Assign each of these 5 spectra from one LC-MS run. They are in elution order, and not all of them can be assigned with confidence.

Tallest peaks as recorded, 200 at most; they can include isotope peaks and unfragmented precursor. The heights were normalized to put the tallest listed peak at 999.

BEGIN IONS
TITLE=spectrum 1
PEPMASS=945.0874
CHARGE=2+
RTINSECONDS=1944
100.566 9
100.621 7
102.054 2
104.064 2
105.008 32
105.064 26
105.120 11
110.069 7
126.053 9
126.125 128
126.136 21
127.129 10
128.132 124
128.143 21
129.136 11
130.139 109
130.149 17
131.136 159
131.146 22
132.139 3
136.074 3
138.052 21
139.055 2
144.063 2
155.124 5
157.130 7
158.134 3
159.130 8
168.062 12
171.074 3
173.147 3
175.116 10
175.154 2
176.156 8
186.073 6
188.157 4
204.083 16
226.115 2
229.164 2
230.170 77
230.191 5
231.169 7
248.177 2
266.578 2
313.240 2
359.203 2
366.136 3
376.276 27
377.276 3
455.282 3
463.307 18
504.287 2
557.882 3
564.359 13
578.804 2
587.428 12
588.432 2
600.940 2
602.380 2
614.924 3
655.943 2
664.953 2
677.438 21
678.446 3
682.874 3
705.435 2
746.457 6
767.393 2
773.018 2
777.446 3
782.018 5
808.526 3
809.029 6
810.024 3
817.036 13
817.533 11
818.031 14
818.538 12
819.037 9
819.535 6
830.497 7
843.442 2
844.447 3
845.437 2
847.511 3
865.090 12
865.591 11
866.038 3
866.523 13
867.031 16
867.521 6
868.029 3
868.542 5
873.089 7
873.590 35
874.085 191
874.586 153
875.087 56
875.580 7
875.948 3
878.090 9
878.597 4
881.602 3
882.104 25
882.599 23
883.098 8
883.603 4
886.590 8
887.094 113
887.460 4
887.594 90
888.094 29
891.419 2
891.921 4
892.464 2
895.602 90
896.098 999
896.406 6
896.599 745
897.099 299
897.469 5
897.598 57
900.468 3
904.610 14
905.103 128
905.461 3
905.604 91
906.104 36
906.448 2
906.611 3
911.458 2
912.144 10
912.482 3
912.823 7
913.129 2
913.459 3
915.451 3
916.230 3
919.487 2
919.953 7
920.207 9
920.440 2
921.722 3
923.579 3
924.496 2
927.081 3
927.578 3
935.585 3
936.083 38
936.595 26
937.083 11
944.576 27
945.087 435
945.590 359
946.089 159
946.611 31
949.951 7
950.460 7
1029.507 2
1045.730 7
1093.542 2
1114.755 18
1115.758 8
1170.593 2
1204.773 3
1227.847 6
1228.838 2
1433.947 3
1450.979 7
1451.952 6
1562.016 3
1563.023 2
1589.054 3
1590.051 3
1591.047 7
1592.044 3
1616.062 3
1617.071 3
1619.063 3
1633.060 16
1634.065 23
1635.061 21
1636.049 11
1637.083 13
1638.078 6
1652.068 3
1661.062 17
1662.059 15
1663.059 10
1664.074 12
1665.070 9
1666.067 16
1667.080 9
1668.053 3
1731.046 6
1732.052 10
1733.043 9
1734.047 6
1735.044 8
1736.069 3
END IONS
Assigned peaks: 376.276 -> y1 +K(+229.16), 463.307 -> y2 +S, 564.359 -> y3 +T, 677.438 -> y4 +L, 587.428 -> b1 +(+229.16)-K(+229.16), 1045.730 -> b3 +K(+229.16)T, 746.457 -> y5-98, 847.511 -> y6-98, 1204.773 -> y7-98, 1114.755 -> b4-98, 557.882 -> b4-98^2, 1227.847 -> b5-98, 896.098 -> precursor-98^2, 936.083 -> precursor-18^2, 945.087 -> precursor^2, 230.170 -> tag ion, 126.125 -> tag reporter, 126.136 -> tag reporter, 127.129 -> tag reporter, 128.132 -> tag reporter, 128.143 -> tag reporter, 129.136 -> tag reporter, 130.139 -> tag reporter, 131.136 -> tag reporter, 131.146 -> tag reporter, 132.139 -> tag reporter iso1, 377.276 -> y1 iso1, 588.432 -> b1 iso1, 678.446 -> y4 iso1, 896.599 -> precursor-98^2 iso1, 897.099 -> precursor-98^2 iso2, 897.598 -> precursor-98^2 iso3, 945.590 -> precursor^2 iso1, 946.089 -> precursor^2 iso2, 1115.758 -> b4-98 iso1
Matches:
1. (+229.16)-K(+229.16)K(+229.16)TS(+79.97)LTSK(+229.16) | likely
2. (+229.16)-K(+229.16)K(+229.16)T(+79.97)SLTSK(+229.16) | unlikely
The fragments leave the site open.

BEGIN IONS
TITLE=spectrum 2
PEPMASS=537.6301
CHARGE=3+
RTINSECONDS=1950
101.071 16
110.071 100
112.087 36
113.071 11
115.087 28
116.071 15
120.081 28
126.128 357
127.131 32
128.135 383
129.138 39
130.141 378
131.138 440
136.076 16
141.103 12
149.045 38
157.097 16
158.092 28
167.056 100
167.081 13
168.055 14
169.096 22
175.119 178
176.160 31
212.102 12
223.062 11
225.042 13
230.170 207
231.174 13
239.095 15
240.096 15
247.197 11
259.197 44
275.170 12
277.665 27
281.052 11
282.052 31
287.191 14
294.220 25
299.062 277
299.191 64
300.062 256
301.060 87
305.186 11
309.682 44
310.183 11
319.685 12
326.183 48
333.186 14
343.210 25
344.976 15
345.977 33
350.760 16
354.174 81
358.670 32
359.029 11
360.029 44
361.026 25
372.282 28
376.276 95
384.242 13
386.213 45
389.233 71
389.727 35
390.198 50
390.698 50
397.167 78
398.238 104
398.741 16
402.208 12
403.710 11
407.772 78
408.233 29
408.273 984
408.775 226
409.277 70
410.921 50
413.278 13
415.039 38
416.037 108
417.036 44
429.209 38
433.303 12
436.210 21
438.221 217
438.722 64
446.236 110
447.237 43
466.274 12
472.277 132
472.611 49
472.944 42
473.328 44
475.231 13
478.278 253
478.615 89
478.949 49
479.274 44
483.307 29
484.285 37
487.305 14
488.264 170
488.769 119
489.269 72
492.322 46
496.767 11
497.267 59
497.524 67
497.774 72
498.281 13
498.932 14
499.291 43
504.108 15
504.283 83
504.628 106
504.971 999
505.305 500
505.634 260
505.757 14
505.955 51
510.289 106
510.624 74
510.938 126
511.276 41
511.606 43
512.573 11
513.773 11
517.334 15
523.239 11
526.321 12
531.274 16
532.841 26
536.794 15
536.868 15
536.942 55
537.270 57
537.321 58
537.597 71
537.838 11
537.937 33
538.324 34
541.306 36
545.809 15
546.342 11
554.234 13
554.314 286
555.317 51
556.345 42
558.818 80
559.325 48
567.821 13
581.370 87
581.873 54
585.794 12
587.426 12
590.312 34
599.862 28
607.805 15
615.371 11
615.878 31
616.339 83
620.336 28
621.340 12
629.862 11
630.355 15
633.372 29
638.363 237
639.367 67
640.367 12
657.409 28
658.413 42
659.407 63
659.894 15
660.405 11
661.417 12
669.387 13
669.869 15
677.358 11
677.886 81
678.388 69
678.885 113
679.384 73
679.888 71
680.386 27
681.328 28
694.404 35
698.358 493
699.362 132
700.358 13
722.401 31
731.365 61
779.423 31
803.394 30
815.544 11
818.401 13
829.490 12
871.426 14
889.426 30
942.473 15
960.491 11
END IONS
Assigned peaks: 175.119 -> y1 +R, 333.186 -> y3 +AS, 587.426 -> b1 +(+229.16)-K(+229.16), 294.220 -> b1^2, 350.760 -> b2^2 +L, 815.544 -> b3 +D, 408.273 -> b3^2, 492.322 -> b5^2 +PA, 556.345 -> b6^2 +Q, 158.092 -> y1-17, 402.208 -> y4-98, 698.358 -> y7-98, 483.307 -> b5-18^2, 504.971 -> precursor-98^3, 101.071 -> Imm-Q, 112.087 -> Imm-R-17, 230.170 -> tag ion, 126.128 -> tag reporter, 127.131 -> tag reporter, 128.135 -> tag reporter, 129.138 -> tag reporter, 130.141 -> tag reporter, 131.138 -> tag reporter, 231.174 -> tag ion iso1, 408.775 -> b3^2 iso1, 409.277 -> b3^2 iso2, 505.305 -> precursor-98^3 iso1, 699.362 -> y7-98 iso1, 700.358 -> y7-98 iso2
Matches:
1. (+229.16)-K(+229.16)LDPAQS(+79.97)ASR | possible
2. (+229.16)-K(+229.16)LDPAQSAS(+79.97)R | unlikely
The fragments leave the site open.

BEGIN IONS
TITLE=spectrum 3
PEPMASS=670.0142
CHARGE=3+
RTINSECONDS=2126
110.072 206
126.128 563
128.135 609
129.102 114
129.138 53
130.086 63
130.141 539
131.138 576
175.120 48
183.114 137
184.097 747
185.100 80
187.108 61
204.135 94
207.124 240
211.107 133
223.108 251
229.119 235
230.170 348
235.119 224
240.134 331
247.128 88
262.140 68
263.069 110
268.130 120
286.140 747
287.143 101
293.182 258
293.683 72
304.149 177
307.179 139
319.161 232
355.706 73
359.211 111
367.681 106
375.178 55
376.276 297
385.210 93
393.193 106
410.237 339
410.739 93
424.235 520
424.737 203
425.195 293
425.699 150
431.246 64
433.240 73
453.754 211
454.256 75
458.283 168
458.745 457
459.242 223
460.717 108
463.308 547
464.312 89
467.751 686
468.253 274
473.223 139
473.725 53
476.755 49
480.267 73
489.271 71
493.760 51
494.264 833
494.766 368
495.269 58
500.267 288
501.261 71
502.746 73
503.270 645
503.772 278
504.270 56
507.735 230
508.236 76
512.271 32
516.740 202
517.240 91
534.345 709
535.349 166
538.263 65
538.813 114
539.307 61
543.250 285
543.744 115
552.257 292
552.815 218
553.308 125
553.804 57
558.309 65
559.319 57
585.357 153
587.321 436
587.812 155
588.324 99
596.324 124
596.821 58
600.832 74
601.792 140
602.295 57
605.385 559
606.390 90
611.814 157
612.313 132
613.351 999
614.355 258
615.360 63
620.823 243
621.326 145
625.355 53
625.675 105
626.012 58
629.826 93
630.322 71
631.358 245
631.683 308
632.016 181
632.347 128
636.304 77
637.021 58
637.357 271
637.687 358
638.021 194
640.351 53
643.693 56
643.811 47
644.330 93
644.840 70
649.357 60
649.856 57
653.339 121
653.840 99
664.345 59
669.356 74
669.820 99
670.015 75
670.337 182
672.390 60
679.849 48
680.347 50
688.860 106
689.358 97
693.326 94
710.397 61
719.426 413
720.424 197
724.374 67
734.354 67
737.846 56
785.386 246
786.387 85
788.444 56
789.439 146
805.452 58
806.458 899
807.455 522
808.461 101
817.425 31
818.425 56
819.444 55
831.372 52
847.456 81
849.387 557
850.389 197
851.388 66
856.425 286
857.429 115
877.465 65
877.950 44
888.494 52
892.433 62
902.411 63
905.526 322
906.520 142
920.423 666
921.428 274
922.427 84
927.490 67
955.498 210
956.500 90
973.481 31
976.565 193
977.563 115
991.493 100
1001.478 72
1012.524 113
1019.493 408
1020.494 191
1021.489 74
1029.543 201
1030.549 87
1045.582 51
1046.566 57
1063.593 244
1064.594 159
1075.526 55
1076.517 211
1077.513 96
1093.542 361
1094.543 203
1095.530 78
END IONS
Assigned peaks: 376.276 -> y1 +K(+229.16), 463.308 -> y2 +S, 534.345 -> y3 +A, 605.385 -> y4 +A, 719.426 -> y5 +N, 806.458 -> y6 +S, 905.526 -> y7 +V, 976.565 -> y8 +A, 1063.593 -> y9 +S, 600.832 -> y10^2 +H, 649.357 -> y11^2 +P, 473.223 -> b6^2, 516.740 -> b7^2 +S, 552.257 -> b8^2 +A, 601.792 -> b9^2 +V, 737.846 -> b12^2 +SNA, 788.444 -> y6-18, 789.439 -> y6-17, 888.494 -> y7-17, 1045.582 -> y9-18, 1046.566 -> y9-17, 640.351 -> y11-18^2, 500.267 -> b3-98, 613.351 -> b4-98, 710.397 -> b5-98, 847.456 -> b6-98, 424.235 -> b6-98^2, 467.751 -> b7-98^2, 507.735 -> b7-18^2, 503.270 -> b8-98^2, 543.250 -> b8-18^2, 543.744 -> b8-17^2, 596.324 -> b10-98^2, 636.304 -> b10-18^2, 653.339 -> b11-98^2, 688.860 -> b12-98^2, 724.374 -> b13-98^2, 637.357 -> precursor-98^3, 664.345 -> precursor-17^3, 670.015 -> precursor^3, 187.108 -> int VS, 207.124 -> int PH-28, 235.119 -> int PH, 110.072 -> Imm-H, 230.170 -> tag ion, 126.128 -> tag reporter, 128.135 -> tag reporter, 129.138 -> tag reporter, 130.141 -> tag reporter, 131.138 -> tag reporter, 424.737 -> b6-98^2 iso1, 464.312 -> y2 iso1, 468.253 -> b7-98^2 iso1, 473.725 -> b6^2 iso1, 503.772 -> b8-98^2 iso1, 504.270 -> b8-98^2 iso2, 508.236 -> b7-18^2 iso1, 517.240 -> b7^2 iso1, 535.349 -> y3 iso1, 596.821 -> b10-98^2 iso1, 602.295 -> b9^2 iso1, 606.390 -> y4 iso1, 614.355 -> b4-98 iso1, 615.360 -> b4-98 iso2, 637.687 -> precursor-98^3 iso1, 638.021 -> precursor-98^3 iso2, 649.856 -> y11^2 iso1, 653.840 -> b11-98^2 iso1, 689.358 -> b12-98^2 iso1, 720.424 -> y5 iso1, 807.455 -> y6 iso1, 808.461 -> y6 iso2, 977.563 -> y8 iso1, 1064.594 -> y9 iso1
Matches:
1. (+229.16)-S(+79.97)NSLPHSAVSNAASK(+229.16) | probable
2. (+229.16)-SNS(+79.97)LPHSAVSNAASK(+229.16) | unlikely
The fragments leave the site open.
Elemental formula: C76[13C]8H141N22[15N]2O30P

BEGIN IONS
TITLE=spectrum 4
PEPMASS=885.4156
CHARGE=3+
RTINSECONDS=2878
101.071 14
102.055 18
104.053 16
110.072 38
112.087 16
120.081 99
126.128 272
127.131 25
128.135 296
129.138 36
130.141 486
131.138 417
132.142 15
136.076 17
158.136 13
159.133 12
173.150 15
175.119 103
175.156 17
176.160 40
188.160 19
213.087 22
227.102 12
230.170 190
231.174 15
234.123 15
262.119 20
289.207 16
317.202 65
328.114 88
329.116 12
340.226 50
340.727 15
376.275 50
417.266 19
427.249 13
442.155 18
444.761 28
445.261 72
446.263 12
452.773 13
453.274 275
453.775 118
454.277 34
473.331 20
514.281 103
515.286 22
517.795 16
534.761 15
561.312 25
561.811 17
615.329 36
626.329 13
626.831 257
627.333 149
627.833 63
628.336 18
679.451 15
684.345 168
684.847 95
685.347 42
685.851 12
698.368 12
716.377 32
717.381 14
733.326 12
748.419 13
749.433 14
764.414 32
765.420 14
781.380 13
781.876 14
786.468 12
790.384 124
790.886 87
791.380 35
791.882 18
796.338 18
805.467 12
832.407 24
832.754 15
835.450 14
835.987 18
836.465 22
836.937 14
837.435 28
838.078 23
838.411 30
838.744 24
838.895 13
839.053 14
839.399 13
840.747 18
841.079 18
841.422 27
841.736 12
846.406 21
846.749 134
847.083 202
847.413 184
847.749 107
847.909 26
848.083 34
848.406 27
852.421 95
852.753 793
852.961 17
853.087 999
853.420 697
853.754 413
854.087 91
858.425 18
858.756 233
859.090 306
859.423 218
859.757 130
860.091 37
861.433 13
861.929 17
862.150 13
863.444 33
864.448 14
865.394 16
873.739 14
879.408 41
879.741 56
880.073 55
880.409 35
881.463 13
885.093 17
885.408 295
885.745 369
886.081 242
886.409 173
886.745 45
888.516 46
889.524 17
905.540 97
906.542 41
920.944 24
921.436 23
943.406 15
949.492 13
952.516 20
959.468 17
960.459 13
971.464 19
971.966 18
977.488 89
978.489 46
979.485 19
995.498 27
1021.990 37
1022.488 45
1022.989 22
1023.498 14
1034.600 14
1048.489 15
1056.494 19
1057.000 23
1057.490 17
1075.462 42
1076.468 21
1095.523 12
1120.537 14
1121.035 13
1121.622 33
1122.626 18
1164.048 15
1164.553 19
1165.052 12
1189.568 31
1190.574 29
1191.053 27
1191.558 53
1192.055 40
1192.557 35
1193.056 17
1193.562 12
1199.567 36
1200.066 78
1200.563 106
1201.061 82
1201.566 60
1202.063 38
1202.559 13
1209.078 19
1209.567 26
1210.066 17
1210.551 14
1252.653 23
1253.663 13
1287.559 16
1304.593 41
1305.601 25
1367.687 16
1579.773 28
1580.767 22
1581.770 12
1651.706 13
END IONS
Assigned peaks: 175.119 -> y1 +R, 679.451 -> y3 +FK(+229.16), 340.226 -> y3^2, 905.540 -> y5 +PE, 453.274 -> y5^2, 517.795 -> y6^2 +E, 1121.622 -> y7 +S, 561.312 -> y7^2, 1252.653 -> y8 +M, 626.831 -> y8^2, 1367.687 -> y9 +D, 684.345 -> y9^2, 1579.773 -> y11 +PD, 790.384 -> y11^2, 920.944 -> y13^2 +FN, 971.464 -> y14^2 +T, 1021.990 -> y15^2 +T, 317.202 -> b1 +(+229.16)-S, 445.261 -> b2 +Q, 1075.462 -> b7, 888.516 -> y5-17, 444.761 -> y5-17^2, 781.380 -> y11-18^2, 781.876 -> y11-17^2, 838.895 -> y12-17^2, 1056.494 -> y16-98^2, 1120.537 -> y17-98^2, 427.249 -> b2-18, 514.281 -> b3-98, 615.329 -> b4-98, 716.377 -> b5-98, 796.338 -> b5-18, 863.444 -> b6-98, 943.406 -> b6-18, 977.488 -> b7-98, 1189.568 -> b9-98, 1304.593 -> b10-98, 1651.706 -> b13-98, 289.207 -> a1, 417.266 -> a2, 852.753 -> precursor-98^3, 879.408 -> precursor-18^3, 885.408 -> precursor^3, 213.087 -> int PD, 227.102 -> int EP, 234.123 -> int FN-28, 262.119 -> int FN, 328.114 -> int PDD, 442.155 -> int NPDD, 101.071 -> Imm-Q, 102.055 -> Imm-E, 104.053 -> Imm-M, 112.087 -> Imm-R-17, 120.081 -> Imm-F, 230.170 -> tag ion, 126.128 -> tag reporter, 127.131 -> tag reporter, 128.135 -> tag reporter, 129.138 -> tag reporter, 130.141 -> tag reporter, 131.138 -> tag reporter, 132.142 -> tag reporter iso1, 231.174 -> tag ion iso1, 329.116 -> int PDD iso1, 340.727 -> y3^2 iso1, 446.263 -> b2 iso1, 453.775 -> y5^2 iso1, 454.277 -> y5^2 iso2, 515.286 -> b3-98 iso1, 561.811 -> y7^2 iso1, 627.333 -> y8^2 iso1, 627.833 -> y8^2 iso2, 628.336 -> y8^2 iso3, 684.847 -> y9^2 iso1, 685.347 -> y9^2 iso2, 685.851 -> y9^2 iso3, 717.381 -> b5-98 iso1, 790.886 -> y11^2 iso1, 839.399 -> y12-17^2 iso1, 853.087 -> precursor-98^3 iso1, 853.420 -> precursor-98^3 iso2, 853.754 -> precursor-98^3 iso3, 864.448 -> b6-98 iso1, 879.741 -> precursor-18^3 iso1, 880.073 -> precursor-18^3 iso2, 880.409 -> precursor-18^3 iso3, 885.745 -> precursor^3 iso1, 886.081 -> precursor^3 iso2, 886.409 -> precursor^3 iso3, 889.524 -> y5-17 iso1, 906.542 -> y5 iso1, 971.966 -> y14^2 iso1, 978.489 -> b7-98 iso1, 979.485 -> b7-98 iso2, 1022.488 -> y15^2 iso1, 1022.989 -> y15^2 iso2, 1023.498 -> y15^2 iso3, 1057.000 -> y16-98^2 iso1, 1076.468 -> b7 iso1, 1121.035 -> y17-98^2 iso1, 1122.626 -> y7 iso1, 1190.574 -> b9-98 iso1, 1253.663 -> y8 iso1, 1305.601 -> b10-98 iso1, 1580.767 -> y11 iso1, 1581.770 -> y11 iso2
Matches:
1. (+229.16)-SQS(+79.97)TTFNPDDMSEPEFK(+229.16)R | confident
Elemental formula: C105[13C]8H175N26[15N]2O41PS; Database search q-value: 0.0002

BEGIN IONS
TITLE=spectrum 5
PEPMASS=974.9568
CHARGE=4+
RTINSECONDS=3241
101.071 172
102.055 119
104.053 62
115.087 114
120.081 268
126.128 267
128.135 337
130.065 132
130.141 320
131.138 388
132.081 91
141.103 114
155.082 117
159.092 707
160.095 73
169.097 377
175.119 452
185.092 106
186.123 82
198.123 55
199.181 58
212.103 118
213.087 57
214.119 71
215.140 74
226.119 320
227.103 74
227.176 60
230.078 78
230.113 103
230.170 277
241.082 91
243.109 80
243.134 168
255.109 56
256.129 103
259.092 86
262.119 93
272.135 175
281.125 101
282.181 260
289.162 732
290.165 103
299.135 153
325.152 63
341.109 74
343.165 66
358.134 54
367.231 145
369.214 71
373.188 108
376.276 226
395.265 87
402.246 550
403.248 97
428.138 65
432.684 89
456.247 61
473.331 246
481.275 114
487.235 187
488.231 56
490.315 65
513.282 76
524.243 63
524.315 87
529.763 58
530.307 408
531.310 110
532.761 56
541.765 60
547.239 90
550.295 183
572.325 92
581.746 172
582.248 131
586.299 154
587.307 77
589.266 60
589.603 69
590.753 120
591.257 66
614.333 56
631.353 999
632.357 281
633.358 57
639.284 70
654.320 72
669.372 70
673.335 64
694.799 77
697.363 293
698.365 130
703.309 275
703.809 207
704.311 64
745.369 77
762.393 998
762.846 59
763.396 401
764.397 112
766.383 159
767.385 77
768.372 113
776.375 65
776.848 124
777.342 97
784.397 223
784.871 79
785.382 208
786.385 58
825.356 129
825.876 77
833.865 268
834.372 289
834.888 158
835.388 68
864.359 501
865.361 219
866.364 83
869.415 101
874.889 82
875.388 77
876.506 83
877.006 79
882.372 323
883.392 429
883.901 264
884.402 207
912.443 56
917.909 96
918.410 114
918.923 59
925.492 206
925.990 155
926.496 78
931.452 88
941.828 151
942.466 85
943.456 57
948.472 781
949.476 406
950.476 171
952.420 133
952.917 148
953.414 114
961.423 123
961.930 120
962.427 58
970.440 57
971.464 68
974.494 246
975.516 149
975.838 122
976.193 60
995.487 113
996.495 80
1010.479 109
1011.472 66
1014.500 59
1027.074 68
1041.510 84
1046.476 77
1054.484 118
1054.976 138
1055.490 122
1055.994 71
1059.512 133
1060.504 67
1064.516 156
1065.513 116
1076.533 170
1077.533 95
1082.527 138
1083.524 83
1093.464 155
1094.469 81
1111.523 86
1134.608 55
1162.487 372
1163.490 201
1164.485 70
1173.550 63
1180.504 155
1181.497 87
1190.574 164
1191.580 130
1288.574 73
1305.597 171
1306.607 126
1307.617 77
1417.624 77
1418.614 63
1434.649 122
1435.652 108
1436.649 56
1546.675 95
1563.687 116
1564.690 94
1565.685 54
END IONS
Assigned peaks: 175.119 -> y1 +R, 289.162 -> y2 +N, 402.246 -> y3 +I, 530.307 -> y4 +Q, 631.353 -> y5 +T, 762.393 -> y6 +M, 948.472 -> y7 +W, 1076.533 -> y8 +Q, 1190.574 -> y9 +N, 1305.597 -> y10 +D, 1434.649 -> y11 +E, 1563.687 -> y12 +E, 367.231 -> b1 +(+229.16)-H, 481.275 -> b2 +N, 882.372 -> b5 +S(+79.97)FS, 1093.464 -> b7 +PN, 547.239 -> b7^2, 1180.504 -> b8 +S, 590.753 -> b8^2, 639.284 -> b9^2 +P, 703.309 -> b10^2 +Q, 776.848 -> b11^2 +F, 833.865 -> b12^2 +N, 883.392 -> b13^2 +V, 970.440 -> b15^2 +SS, 1054.484 -> b17^2 +PA, 272.135 -> y2-17, 513.282 -> y4-17, 614.333 -> y5-17, 745.369 -> y6-17, 373.188 -> y6-17^2, 931.452 -> y7-17, 1059.512 -> y8-17, 529.763 -> y8-18^2, 1173.550 -> y9-17, 1288.574 -> y10-17, 1417.624 -> y11-17, 1546.675 -> y12-17, 550.295 -> b3-98, 697.363 -> b4-98, 784.397 -> b5-98, 864.359 -> b5-18, 432.684 -> b5-18^2, 961.423 -> b6-18, 995.487 -> b7-98, 1082.527 -> b8-98, 1162.487 -> b8-18, 541.765 -> b8-98^2, 581.746 -> b8-18^2, 654.320 -> b10-98^2, 694.799 -> b10-17^2, 784.871 -> b12-98^2, 825.356 -> b12-17^2, 874.889 -> b13-17^2, 917.909 -> b14-18^2, 141.103 -> int PA-28, 169.097 -> int PA, 185.092 -> int SP, 186.123 -> int NV-28, 198.123 -> int PQ-28, 199.181 -> int LL-28, 212.103 -> int PN, 214.119 -> int NV, 215.140 -> int LE-28, 226.119 -> int PQ, 227.176 -> int LL, 230.078 -> int DN, 230.113 -> int TQ, 241.082 -> int EE-18, 243.109 -> int NQ, 243.134 -> int LE, 256.129 -> int SPA, 259.092 -> int EE, 262.119 -> int FN, 281.125 -> int SPN-18, 282.181 -> int PAL, 299.135 -> int SPN, 358.134 -> int DNQ, 369.214 -> int SPAL, 395.265 -> int PALL, 586.299 -> int PQFNV, 673.335 -> int PQFNVS, 101.071 -> Imm-Q, 102.055 -> Imm-E, 104.053 -> Imm-M, 120.081 -> Imm-F, 159.092 -> Imm-W, 230.170 -> tag ion, 126.128 -> tag reporter, 128.135 -> tag reporter, 130.141 -> tag reporter, 131.138 -> tag reporter, 160.095 -> Imm-W iso1, 290.165 -> y2 iso1, 403.248 -> y3 iso1, 531.310 -> y4 iso1, 582.248 -> b8-18^2 iso1, 587.307 -> int PQFNV iso1, 591.257 -> b8^2 iso1, 632.357 -> y5 iso1, 633.358 -> y5 iso2, 698.365 -> b4-98 iso1, 703.809 -> b10^2 iso1, 704.311 -> b10^2 iso2, 763.396 -> y6 iso1, 764.397 -> y6 iso2, 834.372 -> b12^2 iso1, 865.361 -> b5-18 iso1, 866.364 -> b5-18 iso2, 875.388 -> b13-17^2 iso1, 883.901 -> b13^2 iso1, 884.402 -> b13^2 iso2, 918.410 -> b14-18^2 iso1, 949.476 -> y7 iso1, 950.476 -> y7 iso2, 962.427 -> b6-18 iso1, 996.495 -> b7-98 iso1, 1077.533 -> y8 iso1, 1083.524 -> b8-98 iso1, 1094.469 -> b7 iso1, 1163.490 -> b8-18 iso1, 1164.485 -> b8-18 iso2, 1181.497 -> b8 iso1, 1191.580 -> y9 iso1, 1306.607 -> y10 iso1, 1307.617 -> y10 iso2, 1435.652 -> y11 iso1, 1436.649 -> y11 iso2, 1564.690 -> y12 iso1, 1565.685 -> y12 iso2
Matches:
1. (+229.16)-HNS(+79.97)FSPNSPQFNVSSPALLEEDNQWMTQINR | likely
2. (+229.16)-HNSFS(+79.97)PNSPQFNVSSPALLEEDNQWMTQINR | unlikely
The fragments leave the site open.

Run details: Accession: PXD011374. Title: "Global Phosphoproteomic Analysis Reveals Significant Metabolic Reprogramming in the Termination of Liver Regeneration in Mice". The sample was taken from Mus musculus. The study maps protein phosphorylation in mouse liver at day 5 after partial hepatectomy, the termination phase of liver regeneration. It compares this with control liver. Samples were TMT-labelled and pooled, fractionated by high-pH reverse-phase chromatography, and phosphopeptides were enriched before LC-MS/MS. Sample conditions: material: liver; extract: phosphopeptides (IMAC enrichment). Enzymatic digestion was performed using trypsin. Instrument: Q Exactive Plus, HCD.